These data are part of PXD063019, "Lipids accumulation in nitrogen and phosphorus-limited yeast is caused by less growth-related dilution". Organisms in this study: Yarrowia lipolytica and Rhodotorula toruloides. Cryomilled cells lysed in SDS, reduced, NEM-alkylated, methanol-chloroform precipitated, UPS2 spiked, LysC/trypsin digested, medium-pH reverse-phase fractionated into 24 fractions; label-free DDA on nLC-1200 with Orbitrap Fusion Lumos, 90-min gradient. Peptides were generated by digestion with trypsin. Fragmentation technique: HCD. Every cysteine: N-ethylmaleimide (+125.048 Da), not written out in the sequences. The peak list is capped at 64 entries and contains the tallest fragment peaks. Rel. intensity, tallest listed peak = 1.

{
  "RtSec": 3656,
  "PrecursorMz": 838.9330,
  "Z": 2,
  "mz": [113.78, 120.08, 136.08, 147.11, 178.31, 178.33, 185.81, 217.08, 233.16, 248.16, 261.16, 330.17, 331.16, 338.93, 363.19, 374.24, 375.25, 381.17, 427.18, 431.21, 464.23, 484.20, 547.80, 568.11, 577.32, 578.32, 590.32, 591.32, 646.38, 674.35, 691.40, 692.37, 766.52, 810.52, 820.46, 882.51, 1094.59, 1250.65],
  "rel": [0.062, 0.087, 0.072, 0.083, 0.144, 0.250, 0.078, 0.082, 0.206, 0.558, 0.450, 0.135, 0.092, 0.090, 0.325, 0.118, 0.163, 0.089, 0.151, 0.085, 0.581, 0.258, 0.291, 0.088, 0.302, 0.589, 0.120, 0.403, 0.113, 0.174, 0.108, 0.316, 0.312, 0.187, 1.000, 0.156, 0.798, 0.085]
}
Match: [-17.0265]-QESVGVPDHVATLVSR (90%)
Modifications: cyclisation to pyroglutamate on the N-terminus | Theoretical neutral mass: 1675.8529 Da | Explained intensity: 19% | Neutral mass: 1675.851 Da | Stretches of unproven order: Q1-V4, P7-D8, H9-V10, A11-R16
Matched peaks: 427.18 b4, 484.20 b5, 547.80 y10(2+), 646.38 y6, 882.51 y8, 1094.59 y10